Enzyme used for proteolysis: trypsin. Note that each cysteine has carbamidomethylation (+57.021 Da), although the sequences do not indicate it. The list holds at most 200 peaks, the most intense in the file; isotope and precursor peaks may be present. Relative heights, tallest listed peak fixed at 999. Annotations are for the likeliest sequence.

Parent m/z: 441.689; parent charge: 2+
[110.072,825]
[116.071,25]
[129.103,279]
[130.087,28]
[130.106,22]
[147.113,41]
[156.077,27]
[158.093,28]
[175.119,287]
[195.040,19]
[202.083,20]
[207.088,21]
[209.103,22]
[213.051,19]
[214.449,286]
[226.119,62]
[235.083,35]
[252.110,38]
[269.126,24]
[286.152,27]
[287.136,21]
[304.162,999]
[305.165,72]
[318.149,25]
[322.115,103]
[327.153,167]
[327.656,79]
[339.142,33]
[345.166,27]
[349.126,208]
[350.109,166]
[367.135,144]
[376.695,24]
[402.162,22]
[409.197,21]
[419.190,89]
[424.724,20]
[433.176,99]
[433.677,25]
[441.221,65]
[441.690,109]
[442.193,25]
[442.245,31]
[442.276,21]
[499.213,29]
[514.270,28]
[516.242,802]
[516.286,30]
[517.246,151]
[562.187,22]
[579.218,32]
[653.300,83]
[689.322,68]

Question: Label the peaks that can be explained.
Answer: 175.119 (y1), 304.162 (y2), 419.190 (y3), 516.242 (y4), 653.300 (y5), 327.153 (y5++), 367.135 (b3), 579.218 (b5), 158.093 (y1-NH3), 286.152 (y2-H2O), 287.136 (y2-NH3), 402.162 (y3-NH3), 499.213 (y4-NH3), 318.149 (y5-H2O++), 213.051 (b2-NH3), 349.126 (b3-H2O), 350.109 (b3-NH3), 562.187 (b5-NH3), 202.083 (a2), 339.142 (a3), 433.176 (precursor-NH3++), 441.690 (precursor++), 252.110 (int(NH)), 110.072 (imm H), 305.165 (y2 13C), 327.656 (y5++ 13C), 433.677 (precursor-NH3++ 13C), 442.193 (precursor++ 13C), 517.246 (y4 13C)

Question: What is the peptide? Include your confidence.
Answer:
1) DNHPDER	confident

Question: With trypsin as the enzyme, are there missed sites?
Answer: Missed sites: 0.

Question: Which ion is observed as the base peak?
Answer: The identity of the m/z 304.162 peak is y2: the last 2 residues (ER), charge 1+.

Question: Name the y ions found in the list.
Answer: y1, y2, y3, y4 and y5.